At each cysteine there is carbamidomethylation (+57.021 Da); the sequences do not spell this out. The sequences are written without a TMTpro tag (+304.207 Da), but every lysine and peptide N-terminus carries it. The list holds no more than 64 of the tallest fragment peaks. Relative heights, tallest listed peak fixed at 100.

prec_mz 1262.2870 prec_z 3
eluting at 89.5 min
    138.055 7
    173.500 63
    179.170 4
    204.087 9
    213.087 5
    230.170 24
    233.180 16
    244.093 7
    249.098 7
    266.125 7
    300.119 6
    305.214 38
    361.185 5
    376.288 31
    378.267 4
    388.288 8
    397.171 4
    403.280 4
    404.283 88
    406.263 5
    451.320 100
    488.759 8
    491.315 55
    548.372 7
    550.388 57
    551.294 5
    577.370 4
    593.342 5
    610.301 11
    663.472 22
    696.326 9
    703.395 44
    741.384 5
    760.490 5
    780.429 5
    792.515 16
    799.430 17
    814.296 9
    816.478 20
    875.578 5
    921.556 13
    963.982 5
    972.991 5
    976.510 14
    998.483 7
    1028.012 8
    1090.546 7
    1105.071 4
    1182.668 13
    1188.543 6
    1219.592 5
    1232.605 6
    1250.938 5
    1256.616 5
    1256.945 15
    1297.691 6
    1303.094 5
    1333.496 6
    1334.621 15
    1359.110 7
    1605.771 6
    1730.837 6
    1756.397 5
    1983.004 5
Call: VSPDLCNEDGLTALHQCCIDNFEEIVK
Confidence: confident, 99%
Modified residues: only the fixed ones
Chemical formula: C149[13C]14H260N38[15N]4O54S3
Calculated mass: 3783.8403 Da
Share of listed intensity explained: 67%
Cleavages seen: 20 of 26
Organism: Rattus norvegicus
Residues the ladder does not order: P3-D4, G10-T12, A13-L14, C17-I19
Annotated peaks:
  213.087 int PD
  244.093 int NE
  266.125 int HQ
  300.119 int SPD
  305.214 cleaved tag
  376.288 a1
  404.283 b1
  451.320 y1
  491.315 b2
  550.388 y2
  663.472 y3
  703.395 b4
  792.515 y4
  816.478 b5
  921.556 y5
  963.982 b15 2+
  976.510 b6
  998.483 y13 2+
  1028.012 b16 2+
  1090.546 b7
  1182.668 y7
  1219.592 b8
  1256.616 precursor-NH3 3+
  1256.945 precursor-NH3 3+ 13C
  1297.691 y8
  1334.621 b9
  1359.110 b21 2+
  1605.771 b12
  1730.837 y11

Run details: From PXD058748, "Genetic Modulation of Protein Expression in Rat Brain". Biological source: Rattus norvegicus. Experimental condition: material: whole brain. Digestion of the proteins employed trypsin. Instrument: Orbitrap Fusion (fragmentation by HCD).